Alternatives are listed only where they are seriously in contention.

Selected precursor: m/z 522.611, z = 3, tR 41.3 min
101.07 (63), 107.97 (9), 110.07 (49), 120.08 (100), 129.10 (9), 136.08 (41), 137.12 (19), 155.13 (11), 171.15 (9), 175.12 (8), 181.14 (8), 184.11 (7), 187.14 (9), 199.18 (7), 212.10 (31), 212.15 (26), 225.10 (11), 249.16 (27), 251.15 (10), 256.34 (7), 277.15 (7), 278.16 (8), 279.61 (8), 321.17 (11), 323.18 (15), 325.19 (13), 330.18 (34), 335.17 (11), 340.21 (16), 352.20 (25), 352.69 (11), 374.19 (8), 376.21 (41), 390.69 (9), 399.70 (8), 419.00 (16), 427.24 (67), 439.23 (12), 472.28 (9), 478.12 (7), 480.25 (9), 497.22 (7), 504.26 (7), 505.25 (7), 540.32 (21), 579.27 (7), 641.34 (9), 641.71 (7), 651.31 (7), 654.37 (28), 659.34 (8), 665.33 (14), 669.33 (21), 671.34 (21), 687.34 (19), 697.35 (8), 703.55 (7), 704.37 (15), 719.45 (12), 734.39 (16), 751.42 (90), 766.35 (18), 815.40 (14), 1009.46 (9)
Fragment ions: 155.13 is y1, 212.15 is y2, 340.21 is y3, 427.24 is y4, 540.32 is y5, 654.37 is y6, 751.42 is y7, 376.21 is y7^2, 352.20 is b3, 439.23 is b4, 687.34 is b6, 815.40 is b7, 137.12 is y1-H2O, 323.18 is y3-NH3, 734.39 is y7-NH3, 669.33 is b6-H2O, 335.17 is b6-H2O^2, 399.70 is b7-NH3^2, 1009.46 is b9-NH3, 697.35 is b13-H2O^2, 187.14 is a2, 184.11 is int(PN-CO), 212.10 is int(PN), 225.10 is int(HS), 251.15 is int(LH), 325.19 is int(PNI), 101.07 is imm. Q, 110.07 is imm. H, 120.08 is imm. F
Putative peptide: TLHSTFQPNISQGK[+8.0142]
Chance of being right: 99%
Modifications: a heavy SILAC label on K14
Molecular formula: C62[13C]6H108N18[15N]2O22
Matched intensity: 65%
Cleavages seen: 10 of 13

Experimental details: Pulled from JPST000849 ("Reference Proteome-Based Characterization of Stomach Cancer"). Sample origin: Homo sapiens. Conditions of this sample: strain: SNU-1; material: cells; health: stomach cancer; fraction: fraction 7. The proteins underwent trypsin digestion. Acquired on Q Exactive with HCD.